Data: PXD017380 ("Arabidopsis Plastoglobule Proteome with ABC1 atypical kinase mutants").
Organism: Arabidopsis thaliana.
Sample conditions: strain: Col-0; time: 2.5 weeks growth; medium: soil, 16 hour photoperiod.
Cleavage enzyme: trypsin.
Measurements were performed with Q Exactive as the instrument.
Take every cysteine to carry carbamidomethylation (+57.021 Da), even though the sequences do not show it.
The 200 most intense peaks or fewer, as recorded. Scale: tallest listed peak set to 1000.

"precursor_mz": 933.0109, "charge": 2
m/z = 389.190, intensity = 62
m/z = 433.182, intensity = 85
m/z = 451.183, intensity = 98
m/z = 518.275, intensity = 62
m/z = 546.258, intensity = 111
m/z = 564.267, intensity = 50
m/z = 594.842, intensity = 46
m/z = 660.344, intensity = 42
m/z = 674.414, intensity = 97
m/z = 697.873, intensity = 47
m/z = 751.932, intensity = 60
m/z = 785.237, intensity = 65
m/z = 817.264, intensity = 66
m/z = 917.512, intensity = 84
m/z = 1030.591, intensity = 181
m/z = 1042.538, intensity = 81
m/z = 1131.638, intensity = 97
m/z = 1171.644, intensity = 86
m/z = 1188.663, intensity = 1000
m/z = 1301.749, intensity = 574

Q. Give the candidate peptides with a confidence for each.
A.
  SFESLLGTLQDKANTLK 99%

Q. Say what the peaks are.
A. 451.183 = b4, 546.258 = b5-H2O, 564.267 = b5, 594.842 = y11^2, 660.344 = b12^2, 674.414 = y6, 917.512 = y8, 1030.591 = y9, 1131.638 = y10, 1171.644 = y11-NH3, 1188.663 = y11, 1301.749 = y12

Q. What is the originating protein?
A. Transaldolase (AN1_LOCUS22108, A0A654G0W2), residues 418 to 434; it is shared, with other genes numbering 1.

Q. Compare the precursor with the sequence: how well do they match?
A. With a calculated m/z of 933.0044, the error comes to +7.0 ppm.

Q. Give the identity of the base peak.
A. m/z 1188.663 is y11: the last 11 residues (GTLQDKANTLK), charge 1+.